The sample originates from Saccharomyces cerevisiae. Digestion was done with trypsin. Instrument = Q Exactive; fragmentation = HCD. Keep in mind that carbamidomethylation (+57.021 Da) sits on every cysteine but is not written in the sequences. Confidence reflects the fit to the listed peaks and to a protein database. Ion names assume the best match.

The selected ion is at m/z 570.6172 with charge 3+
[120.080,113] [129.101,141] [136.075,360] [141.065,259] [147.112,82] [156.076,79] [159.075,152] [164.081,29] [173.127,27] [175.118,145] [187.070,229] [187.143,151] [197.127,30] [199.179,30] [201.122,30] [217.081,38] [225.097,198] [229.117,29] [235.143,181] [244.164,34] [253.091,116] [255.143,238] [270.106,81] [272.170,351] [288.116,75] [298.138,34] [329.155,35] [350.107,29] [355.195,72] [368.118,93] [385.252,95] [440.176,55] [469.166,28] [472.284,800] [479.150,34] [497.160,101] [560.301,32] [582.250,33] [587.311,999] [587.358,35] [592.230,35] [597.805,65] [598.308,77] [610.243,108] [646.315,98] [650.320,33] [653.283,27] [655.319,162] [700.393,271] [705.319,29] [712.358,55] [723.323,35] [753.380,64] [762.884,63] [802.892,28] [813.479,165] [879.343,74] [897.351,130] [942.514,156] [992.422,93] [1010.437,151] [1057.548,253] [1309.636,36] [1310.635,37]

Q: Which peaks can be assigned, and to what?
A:
175.118,y1 +R
272.170,y2 +P
385.252,y3 +I
472.284,y4 +S
587.311,y5 +D
700.393,y6 +I
813.479,y7 +L
942.514,y8 +E
1057.548,y9 +D
597.805,y10++ +H
1309.636,y11 +D
655.319,y11++
187.070,b2 +AD
288.116,b3 +T
653.283,b6 +IDH
897.351,b8 +DE
1010.437,b9 +L
255.143,y2-NH3
646.315,y11-H2O++
753.380,y13-H2O++
270.106,b3-H2O
879.343,b8-H2O
440.176,b8-H2O++
992.422,b9-H2O
159.075,a2
173.127,int. SI-CO
201.122,int. SI
217.081,int. DT
225.097,int. DH-CO
229.117,int. ID
253.091,int. DH
368.118,int. DHD
497.160,int. DHDE
598.308,y10++ isotope
1310.635,y11 isotope

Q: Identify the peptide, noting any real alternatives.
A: ADTIDHDELIDSIPR
Estimated probability: 99%

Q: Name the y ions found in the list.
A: y1, y2, y3, y4, y5, y6, y7, y8, y9, y10 and y11.

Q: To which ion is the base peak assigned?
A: m/z 587.311 is due to y5, that is, the last 5 residues (DSIPR), charge 1+.